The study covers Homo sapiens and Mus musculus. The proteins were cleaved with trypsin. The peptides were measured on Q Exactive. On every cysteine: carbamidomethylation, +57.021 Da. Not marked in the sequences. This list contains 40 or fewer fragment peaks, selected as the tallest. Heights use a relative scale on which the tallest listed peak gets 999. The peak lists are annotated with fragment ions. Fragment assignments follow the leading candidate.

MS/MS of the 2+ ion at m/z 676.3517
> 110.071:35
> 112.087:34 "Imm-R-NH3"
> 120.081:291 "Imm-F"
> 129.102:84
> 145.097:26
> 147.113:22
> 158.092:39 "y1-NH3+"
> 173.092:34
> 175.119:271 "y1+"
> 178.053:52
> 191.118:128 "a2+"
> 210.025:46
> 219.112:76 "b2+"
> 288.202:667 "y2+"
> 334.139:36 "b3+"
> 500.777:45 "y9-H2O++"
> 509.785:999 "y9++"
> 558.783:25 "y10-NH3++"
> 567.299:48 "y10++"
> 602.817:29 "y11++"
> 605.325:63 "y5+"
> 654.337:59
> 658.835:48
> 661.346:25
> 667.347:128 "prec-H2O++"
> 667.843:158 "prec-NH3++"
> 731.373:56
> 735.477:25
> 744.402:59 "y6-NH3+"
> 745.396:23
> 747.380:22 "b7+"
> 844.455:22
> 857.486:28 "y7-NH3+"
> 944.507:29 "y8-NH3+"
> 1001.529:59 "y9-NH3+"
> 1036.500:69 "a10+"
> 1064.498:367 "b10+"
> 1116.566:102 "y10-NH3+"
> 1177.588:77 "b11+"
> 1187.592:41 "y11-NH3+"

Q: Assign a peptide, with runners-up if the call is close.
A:
1. FADGSIRTSELR: 99%

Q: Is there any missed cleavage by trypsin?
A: n = 1; after R7.

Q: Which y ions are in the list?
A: y1, y2, y5, y9, y10 and y11.